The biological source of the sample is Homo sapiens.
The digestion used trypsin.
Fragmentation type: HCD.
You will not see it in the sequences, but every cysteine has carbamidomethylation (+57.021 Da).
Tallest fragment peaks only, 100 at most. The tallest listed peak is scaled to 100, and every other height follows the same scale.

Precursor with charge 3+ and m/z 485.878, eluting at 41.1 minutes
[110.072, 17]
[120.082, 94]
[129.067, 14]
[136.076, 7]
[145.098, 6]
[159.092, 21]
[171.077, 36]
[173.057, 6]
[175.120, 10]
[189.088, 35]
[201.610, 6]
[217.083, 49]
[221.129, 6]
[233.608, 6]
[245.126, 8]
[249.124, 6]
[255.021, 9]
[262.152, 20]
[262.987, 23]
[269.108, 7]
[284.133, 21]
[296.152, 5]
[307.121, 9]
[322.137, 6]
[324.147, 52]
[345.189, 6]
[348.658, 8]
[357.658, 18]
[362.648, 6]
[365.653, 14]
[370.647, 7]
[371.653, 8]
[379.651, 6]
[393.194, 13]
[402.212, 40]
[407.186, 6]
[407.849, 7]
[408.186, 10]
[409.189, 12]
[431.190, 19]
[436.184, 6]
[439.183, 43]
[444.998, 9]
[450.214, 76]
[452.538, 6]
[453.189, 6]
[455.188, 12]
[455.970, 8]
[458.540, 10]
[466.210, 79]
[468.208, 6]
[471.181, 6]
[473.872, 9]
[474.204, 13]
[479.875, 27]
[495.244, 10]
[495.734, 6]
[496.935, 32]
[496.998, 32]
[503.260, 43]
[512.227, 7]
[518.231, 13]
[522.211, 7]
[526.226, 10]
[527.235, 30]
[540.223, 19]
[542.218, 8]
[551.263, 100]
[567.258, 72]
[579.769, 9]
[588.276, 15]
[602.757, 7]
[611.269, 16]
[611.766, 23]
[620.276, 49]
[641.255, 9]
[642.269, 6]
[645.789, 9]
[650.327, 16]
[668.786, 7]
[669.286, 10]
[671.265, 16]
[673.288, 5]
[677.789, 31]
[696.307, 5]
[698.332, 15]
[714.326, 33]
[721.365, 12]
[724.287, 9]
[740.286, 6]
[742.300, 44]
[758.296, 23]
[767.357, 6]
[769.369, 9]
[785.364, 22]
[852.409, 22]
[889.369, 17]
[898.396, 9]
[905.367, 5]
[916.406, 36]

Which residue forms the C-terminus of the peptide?
Arginine, written R.

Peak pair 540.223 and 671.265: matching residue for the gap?
The match is methionine (M): gap 131.042, residue mass 131.040.

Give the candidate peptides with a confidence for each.
TDWHMAFTGM(ox)SR 99%

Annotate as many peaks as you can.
{"175.120": "y1", "262.152": "y2", "409.189": "y3", "466.210": "y4", "233.608": "y4²⁺", "567.258": "y5", "284.133": "y5²⁺", "714.326": "y6", "785.364": "y7", "916.406": "y8", "527.235": "y9²⁺", "620.276": "y10²⁺", "677.789": "y11²⁺", "217.083": "b2", "540.223": "b4", "671.265": "b5", "742.300": "b6", "371.653": "b6²⁺", "889.369": "b7", "641.255": "b11²⁺", "245.126": "y2-NH3", "345.189": "y3-CH4SO", "402.212": "y4-CH4SO", "201.610": "y4-CH4SO²⁺", "503.260": "y5-CH4SO", "650.327": "y6-CH4SO", "348.658": "y6-H2O²⁺", "721.365": "y7-CH4SO", "767.357": "y7-H2O", "852.409": "y8-CH4SO", "898.396": "y8-H2O", "518.231": "y9-H2O²⁺", "588.276": "y10-CH4SO²⁺", "611.269": "y10-H2O²⁺", "611.766": "y10-NH3²⁺", "645.789": "y11-CH4SO²⁺", "668.786": "y11-H2O²⁺", "522.211": "b4-H2O", "724.287": "b6-H2O", "362.648": "b6-H2O²⁺", "436.184": "b7-H2O²⁺", "189.088": "a2", "512.227": "a4", "479.875": "prec-H2O³⁺", "221.129": "FT-CO internal", "249.124": "FT internal", "269.108": "HM internal", "296.152": "WH-CO internal", "324.147": "WH internal", "455.188": "WHM internal", "526.226": "WHMA internal", "110.072": "immonium H", "120.082": "immonium F", "159.092": "immonium W", "669.286": "y11-H2O²⁺ M+1"}

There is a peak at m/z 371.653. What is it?
The peak at m/z 371.653 is assigned to b6²⁺, which represents the first 6 residues (TDWHMA), charge 2+.

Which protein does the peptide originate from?
Protein PRRC1 (PRRC1, Q96M27), residues 410 to 421.

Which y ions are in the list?
y1, y2, y3, y4, y5, y6, y7, y8, y9, y10 and y11.

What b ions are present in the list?
b2, b4, b5, b6, b7 and b11.